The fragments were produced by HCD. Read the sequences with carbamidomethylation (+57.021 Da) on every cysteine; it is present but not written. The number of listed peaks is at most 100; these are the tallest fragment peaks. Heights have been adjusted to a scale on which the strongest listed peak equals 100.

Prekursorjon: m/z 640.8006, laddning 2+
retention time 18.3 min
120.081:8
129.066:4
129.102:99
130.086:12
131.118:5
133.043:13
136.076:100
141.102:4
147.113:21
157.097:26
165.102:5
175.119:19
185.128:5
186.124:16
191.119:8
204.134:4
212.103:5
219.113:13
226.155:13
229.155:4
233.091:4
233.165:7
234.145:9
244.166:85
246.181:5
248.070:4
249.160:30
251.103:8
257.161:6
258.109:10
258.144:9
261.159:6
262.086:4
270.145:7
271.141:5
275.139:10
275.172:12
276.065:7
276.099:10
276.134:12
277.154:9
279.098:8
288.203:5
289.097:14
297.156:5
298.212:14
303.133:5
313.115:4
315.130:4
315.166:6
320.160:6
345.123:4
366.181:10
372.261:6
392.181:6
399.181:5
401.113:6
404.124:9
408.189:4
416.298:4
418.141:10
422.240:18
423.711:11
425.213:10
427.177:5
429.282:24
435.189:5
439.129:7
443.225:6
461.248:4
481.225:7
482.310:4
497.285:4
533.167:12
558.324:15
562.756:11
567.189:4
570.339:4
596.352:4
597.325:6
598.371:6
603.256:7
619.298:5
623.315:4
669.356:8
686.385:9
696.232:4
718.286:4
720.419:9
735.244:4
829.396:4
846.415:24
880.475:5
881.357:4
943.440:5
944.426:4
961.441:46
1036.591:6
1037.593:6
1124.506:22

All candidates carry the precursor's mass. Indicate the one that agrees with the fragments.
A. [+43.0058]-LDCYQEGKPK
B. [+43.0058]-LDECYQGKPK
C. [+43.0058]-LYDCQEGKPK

Candidate C, [+43.0058]-LYDCQEGKPK. Matched b and y fragment ions: 9 for A, 7 for B and 15 for C.

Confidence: secure
Identified fragments: a1 = 129.102, y1-NH3 = 130.086, imm C(cam) = 133.043, imm Y = 136.076, y1 = 147.113, b1 = 157.097, internal GK = 186.124, y2-H2O = 226.155, y2 = 244.166, internal DC-CO = 248.070, internal YD-CO = 251.103, internal QE = 258.109, internal DC = 276.065, internal YD = 279.098, internal CQ = 289.097, internal EGK-H2O = 297.156, internal QEG = 315.130, internal EGK = 315.166, b2 = 320.160, y3 = 372.261, internal DCQ = 404.124, internal CQE = 418.141, y7 2+ = 423.711, y4 = 429.282, b3 = 435.189, internal YDC = 439.129, internal QEGK = 443.225, y8 2+ = 481.225, internal DCQE = 533.167, y5 = 558.324, y9 2+ = 562.756, internal YDCQ = 567.189, y6-NH3 = 669.356, y6 = 686.385, y7 = 846.415, y8-H2O = 943.440, y8 = 961.441, y9 = 1124.506